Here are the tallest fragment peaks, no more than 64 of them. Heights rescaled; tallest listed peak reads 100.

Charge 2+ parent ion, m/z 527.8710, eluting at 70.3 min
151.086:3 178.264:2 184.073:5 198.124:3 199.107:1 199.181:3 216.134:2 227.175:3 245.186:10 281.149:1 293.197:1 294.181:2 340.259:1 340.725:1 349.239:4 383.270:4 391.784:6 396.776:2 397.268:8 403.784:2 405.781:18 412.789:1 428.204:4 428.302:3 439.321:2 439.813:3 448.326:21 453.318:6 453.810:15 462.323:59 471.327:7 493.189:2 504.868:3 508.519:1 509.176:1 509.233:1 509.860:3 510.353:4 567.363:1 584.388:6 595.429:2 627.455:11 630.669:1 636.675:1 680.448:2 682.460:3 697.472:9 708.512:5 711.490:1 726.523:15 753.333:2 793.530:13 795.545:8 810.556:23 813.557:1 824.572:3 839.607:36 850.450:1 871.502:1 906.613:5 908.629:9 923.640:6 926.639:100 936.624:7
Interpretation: KSLVRLLLL
Match confidence: 0.99
Other possibilities: nothing close
PTMs: none
Elemental formula: C50H95N13O11
Calculated monoisotopic mass: 1053.7274 Da
Precursor error: +0.0 ppm
Share of listed intensity explained: 75%
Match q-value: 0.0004
From protein: Ribonuclease pancreatic (RNASE1, P07998)
Residues: 5-13
Taxon: Homo sapiens
Order taken from the database: none
What each peak is:
245.186: y(2)+
627.455: y(5)+
726.523: y(6)+
839.607: y(7)+
926.639: y(8)+
216.134: b(2)+
584.388: b(5)+
697.472: b(6)+
349.239: b(6)++
810.556: b(7)+
405.781: b(7)++
923.640: b(8)+
462.323: b(8)++
227.175: y(2)-H2O+
340.259: y(3)-H2O+
908.629: y(8)-H2O+
198.124: b(2)-H2O+
199.107: b(2)-NH3+
567.363: b(5)-NH3+
680.448: b(6)-NH3+
340.725: b(6)-NH3++
793.530: b(7)-NH3+
396.776: b(7)-H2O++
397.268: b(7)-NH3++
906.613: b(8)-NH3+
453.318: b(8)-H2O++
453.810: b(8)-NH3++

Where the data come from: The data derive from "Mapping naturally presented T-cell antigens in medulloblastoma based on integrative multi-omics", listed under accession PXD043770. Species: Homo sapiens. Conditions of this sample: material: brain tumor tissue; clinical group: medulloblastoma; extract: HLA class I immunoprecipitation (W6/32). The samples were not digested with a protease. Acquisition details: instrument Orbitrap Fusion Lumos, fragmentation CID.